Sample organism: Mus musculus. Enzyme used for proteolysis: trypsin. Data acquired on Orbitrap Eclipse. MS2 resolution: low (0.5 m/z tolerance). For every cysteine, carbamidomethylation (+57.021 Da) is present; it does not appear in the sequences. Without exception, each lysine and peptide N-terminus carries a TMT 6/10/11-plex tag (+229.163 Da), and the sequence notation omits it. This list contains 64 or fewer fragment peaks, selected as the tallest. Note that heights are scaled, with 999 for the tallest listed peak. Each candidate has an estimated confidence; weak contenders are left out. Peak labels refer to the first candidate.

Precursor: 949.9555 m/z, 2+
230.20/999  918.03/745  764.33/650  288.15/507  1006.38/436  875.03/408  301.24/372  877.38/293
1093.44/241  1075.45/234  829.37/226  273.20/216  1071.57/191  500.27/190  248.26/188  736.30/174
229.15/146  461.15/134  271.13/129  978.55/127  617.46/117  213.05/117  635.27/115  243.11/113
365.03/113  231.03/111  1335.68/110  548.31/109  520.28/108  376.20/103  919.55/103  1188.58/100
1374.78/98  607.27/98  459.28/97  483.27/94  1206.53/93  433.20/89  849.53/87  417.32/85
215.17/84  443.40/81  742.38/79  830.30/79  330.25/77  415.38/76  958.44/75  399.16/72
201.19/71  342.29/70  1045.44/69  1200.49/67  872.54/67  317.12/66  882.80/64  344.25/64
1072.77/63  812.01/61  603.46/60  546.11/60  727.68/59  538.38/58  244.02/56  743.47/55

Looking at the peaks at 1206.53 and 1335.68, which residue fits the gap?
Subtraction gives 129.15, which matches the residue mass of glutamate (E) (129.04).

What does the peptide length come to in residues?
Residue count: 14.

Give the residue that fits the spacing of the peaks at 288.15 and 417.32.
The two peaks differ by 129.17; this matches glutamate (E), residue mass 129.04.

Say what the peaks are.
288.15 is y2, 417.32 is y3, 301.24 is b1, 461.15 is b2, 548.31 is b3, 635.27 is b4, 764.33 is b5, 877.38 is b6, 1006.38 is b7, 1093.44 is b8, 1206.53 is b9, 1335.68 is b10, 271.13 is y2-NH3, 399.16 is y3-H2O, 1075.45 is b8-H2O, 1188.58 is b9-H2O, 273.20 is a1, 433.20 is a2, 520.28 is a3, 607.27 is a4, 736.30 is a5

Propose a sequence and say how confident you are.
ACSSELESLEM[Oxidation]ELR
P(correct): 0.99

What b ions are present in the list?
b1, b2, b3, b4, b5, b6, b7, b8, b9 and b10.

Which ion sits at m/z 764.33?
The peak at m/z 764.33 comes from b5, that is, the first 5 residues (ACSSE), charge 1+.

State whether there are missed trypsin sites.
No site was missed.

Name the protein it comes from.
Gasdermin-D (Gsdmd, Q9D8T2), residues 298 to 311.